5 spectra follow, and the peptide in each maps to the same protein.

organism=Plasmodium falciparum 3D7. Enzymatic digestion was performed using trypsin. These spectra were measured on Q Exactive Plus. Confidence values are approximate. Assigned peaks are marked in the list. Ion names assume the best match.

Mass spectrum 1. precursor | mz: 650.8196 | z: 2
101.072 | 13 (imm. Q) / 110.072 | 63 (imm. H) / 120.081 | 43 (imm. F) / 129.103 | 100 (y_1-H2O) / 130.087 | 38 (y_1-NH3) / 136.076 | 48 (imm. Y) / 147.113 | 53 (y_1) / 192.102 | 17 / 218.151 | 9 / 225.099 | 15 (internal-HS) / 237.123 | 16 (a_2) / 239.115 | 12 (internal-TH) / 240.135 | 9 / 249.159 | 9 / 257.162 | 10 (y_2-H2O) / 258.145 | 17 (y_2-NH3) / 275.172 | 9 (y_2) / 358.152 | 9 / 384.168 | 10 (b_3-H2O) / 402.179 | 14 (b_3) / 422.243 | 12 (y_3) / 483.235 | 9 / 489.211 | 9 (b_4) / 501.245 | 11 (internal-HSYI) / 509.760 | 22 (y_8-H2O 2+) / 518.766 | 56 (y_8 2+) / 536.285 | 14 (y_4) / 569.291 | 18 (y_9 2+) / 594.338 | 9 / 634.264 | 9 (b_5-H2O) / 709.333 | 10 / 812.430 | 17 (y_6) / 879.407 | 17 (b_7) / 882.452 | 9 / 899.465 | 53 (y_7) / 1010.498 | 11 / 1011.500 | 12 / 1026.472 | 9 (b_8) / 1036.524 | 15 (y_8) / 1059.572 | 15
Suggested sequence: YTHSYINFQK - 99%

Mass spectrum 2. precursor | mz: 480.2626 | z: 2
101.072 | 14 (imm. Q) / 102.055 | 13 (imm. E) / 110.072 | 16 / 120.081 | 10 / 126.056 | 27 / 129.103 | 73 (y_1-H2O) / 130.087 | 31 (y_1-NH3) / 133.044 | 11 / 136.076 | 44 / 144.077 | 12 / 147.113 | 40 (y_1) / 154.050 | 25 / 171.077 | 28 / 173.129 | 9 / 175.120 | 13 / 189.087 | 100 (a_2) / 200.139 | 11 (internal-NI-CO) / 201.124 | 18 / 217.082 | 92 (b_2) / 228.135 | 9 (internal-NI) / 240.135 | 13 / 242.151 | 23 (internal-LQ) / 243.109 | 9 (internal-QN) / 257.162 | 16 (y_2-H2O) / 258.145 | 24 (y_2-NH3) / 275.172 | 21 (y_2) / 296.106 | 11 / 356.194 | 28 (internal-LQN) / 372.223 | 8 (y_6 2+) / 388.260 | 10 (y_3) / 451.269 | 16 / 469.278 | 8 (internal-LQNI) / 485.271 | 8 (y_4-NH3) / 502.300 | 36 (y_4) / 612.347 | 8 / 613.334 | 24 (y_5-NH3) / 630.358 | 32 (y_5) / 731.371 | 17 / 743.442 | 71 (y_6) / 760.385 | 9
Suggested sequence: SELQNIQK - 99%

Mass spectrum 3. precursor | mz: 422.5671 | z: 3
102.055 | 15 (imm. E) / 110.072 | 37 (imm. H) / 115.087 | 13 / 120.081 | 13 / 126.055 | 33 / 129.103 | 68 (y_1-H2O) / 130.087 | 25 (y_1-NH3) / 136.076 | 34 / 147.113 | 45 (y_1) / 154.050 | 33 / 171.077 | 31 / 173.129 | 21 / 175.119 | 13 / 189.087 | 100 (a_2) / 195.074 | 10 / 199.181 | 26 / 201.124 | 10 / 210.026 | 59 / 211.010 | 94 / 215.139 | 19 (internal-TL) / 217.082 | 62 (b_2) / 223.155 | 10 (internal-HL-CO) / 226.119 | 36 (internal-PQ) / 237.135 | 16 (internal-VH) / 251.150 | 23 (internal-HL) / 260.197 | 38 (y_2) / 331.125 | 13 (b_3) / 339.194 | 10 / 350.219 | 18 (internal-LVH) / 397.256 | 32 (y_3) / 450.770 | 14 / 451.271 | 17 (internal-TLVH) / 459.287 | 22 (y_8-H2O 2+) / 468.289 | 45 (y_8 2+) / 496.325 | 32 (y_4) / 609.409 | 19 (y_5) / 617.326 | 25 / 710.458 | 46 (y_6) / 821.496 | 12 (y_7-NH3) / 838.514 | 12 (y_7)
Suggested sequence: SENPQTLVHLK - 99%

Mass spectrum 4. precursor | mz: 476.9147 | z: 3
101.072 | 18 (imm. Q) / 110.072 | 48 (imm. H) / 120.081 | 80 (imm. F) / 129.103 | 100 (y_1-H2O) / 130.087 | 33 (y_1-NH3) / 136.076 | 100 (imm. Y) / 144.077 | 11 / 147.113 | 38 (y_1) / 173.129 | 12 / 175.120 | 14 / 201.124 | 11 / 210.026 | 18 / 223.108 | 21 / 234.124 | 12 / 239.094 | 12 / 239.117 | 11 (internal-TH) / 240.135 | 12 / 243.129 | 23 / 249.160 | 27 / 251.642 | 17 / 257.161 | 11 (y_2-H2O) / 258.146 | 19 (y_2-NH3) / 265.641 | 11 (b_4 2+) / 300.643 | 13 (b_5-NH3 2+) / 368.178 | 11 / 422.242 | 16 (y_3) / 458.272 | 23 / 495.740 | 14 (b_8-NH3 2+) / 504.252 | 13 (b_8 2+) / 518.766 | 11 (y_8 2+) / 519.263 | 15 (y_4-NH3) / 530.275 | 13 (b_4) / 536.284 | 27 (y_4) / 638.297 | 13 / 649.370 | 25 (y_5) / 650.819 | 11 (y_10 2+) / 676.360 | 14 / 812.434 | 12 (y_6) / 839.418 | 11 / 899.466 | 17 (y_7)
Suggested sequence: KYTHSYINFQK - 99%

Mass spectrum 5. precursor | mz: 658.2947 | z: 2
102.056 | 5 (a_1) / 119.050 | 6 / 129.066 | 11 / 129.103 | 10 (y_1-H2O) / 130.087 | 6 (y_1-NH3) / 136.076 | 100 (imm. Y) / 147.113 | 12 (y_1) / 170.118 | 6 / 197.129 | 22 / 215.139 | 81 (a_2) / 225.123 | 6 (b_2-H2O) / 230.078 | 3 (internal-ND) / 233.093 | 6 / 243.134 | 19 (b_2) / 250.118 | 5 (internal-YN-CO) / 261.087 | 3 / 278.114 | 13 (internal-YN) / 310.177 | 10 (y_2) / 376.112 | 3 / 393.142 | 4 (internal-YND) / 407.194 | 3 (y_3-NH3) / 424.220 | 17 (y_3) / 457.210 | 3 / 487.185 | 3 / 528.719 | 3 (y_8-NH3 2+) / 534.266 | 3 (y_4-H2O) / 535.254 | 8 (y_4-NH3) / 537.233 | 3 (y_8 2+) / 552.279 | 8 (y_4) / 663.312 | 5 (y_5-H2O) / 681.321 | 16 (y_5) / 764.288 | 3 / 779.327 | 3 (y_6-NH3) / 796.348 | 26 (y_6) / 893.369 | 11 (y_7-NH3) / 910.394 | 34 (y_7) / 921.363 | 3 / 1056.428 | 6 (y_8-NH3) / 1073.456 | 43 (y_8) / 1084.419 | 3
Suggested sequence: EIYNDEQNYK - 99%

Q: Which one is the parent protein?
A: ATP synthase F0 subunit b-like protein, putative (PF3D7_1125100, Q8IIB2).

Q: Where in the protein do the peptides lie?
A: SENPQTLVHLK (164-174), KYTHSYINFQK (284-294), YTHSYINFQK (285-294), EIYNDEQNYK (307-316), SELQNIQK (368-375).

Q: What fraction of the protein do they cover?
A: Covered: 40 of 496 residues = 8%.